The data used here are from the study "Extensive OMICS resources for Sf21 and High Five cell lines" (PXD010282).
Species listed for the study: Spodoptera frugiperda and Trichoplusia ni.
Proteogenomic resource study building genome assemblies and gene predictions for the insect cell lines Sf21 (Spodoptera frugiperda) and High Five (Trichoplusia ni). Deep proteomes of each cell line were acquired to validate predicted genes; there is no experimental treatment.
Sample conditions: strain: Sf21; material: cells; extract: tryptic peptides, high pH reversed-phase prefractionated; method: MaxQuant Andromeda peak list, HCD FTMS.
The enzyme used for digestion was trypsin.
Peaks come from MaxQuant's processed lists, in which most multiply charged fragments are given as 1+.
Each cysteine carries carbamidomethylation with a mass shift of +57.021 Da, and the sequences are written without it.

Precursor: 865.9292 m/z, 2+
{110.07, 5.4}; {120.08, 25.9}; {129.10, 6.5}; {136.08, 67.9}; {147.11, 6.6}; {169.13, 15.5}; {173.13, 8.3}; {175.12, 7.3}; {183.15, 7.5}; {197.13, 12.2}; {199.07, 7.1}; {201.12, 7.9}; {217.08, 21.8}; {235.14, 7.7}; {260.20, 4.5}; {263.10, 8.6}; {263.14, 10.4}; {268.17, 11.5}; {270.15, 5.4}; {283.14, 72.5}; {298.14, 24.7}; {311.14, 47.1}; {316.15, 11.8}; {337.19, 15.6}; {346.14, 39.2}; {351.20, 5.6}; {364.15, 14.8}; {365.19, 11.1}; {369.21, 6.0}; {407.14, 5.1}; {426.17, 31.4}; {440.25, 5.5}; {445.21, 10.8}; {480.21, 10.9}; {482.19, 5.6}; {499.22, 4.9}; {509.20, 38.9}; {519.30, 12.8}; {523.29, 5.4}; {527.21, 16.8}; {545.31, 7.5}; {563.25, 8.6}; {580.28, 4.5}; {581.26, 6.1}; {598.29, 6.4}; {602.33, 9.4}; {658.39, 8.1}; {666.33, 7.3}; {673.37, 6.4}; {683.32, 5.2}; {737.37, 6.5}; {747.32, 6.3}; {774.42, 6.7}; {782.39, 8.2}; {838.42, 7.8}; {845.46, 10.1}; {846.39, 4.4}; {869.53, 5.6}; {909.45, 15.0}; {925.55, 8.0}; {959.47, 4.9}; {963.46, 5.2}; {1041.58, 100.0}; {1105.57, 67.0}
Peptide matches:
1. YFDTVPVATAM(ox)CVLK [0.99]
PTMs: oxidation on M11
Theoretical neutral mass: 1729.8419 Da
Intensity explained: 80%
Backbone bonds with an ion: 11 of 14
Measured neutral mass: 1729.844 Da
Marked peaks: {"imm(F)": 120.08, "y1-H2O": 129.10, "imm(Y)": 136.08, "y1": 147.11, "int. VP-CO": 169.13, "int. TV-CO": 173.13, "int. VP": 197.13, "int. DT-H2O": 199.07, "int. TV": 201.12, "int. DT": 217.08, "y2": 260.20, "int. FD": 263.10, "int. PVA": 268.17, "a2": 283.14, "int. DTV-H2O": 298.14, "b2": 311.14, "int. DTV": 316.15, "int. FDT-H2O": 346.14, "int. FDT": 364.15, "int. PVAT": 369.21, "int. M(ox)CV": 407.14, "b3": 426.17, "int. PVATA": 440.25, "a4": 499.22, "b4-H2O": 509.20, "y4": 519.30, "b4": 527.21, "y5-CH4SO": 602.33, "y5": 666.33, "y6-CH4SO": 673.37, "y6": 737.37, "y7-CH4SO": 774.42, "y7": 838.42, "y8-CH4SO": 845.46, "y8": 909.45, "y10-CH4SO": 1041.58, "y10": 1105.57}